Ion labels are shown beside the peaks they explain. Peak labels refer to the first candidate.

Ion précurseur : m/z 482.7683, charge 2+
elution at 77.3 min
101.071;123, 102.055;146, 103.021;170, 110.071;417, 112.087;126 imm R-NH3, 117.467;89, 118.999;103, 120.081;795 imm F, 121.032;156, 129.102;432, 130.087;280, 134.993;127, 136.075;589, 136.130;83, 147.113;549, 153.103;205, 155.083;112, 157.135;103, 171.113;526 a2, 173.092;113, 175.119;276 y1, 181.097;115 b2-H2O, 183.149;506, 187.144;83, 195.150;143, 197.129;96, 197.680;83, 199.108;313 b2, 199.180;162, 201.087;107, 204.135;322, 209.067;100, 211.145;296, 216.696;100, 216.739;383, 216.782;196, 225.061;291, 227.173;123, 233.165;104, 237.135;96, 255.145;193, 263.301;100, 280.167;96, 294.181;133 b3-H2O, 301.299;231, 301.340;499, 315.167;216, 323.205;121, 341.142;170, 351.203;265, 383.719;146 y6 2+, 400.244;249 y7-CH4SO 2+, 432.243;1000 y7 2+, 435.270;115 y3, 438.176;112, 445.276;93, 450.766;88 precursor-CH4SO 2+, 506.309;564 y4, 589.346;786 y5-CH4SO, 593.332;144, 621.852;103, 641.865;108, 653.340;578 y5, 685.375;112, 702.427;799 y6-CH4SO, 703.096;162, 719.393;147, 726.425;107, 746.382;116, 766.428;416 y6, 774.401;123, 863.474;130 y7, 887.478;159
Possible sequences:
  TPLM(ox)AFLR 99%
Calculated mass: 963.5212 Da
Matched intensity: 41%
Bond coverage: 6 of 7
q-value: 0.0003
From protein: Breast carcinoma-amplified sequence 1 homolog (Bcas1, Q80YN3)
Position in protein: 484-491

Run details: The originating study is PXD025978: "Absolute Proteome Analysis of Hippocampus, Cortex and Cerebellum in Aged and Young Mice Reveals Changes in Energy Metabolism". The biological source of the sample is Mus musculus. Experimental condition: strain: C57BL/10J; extract: SDS lysate, MED FASP LysC and trypsin digest. The proteins underwent trypsin digestion. For these measurements the instrument was Q Exactive HF and fragmentation was done by HCD.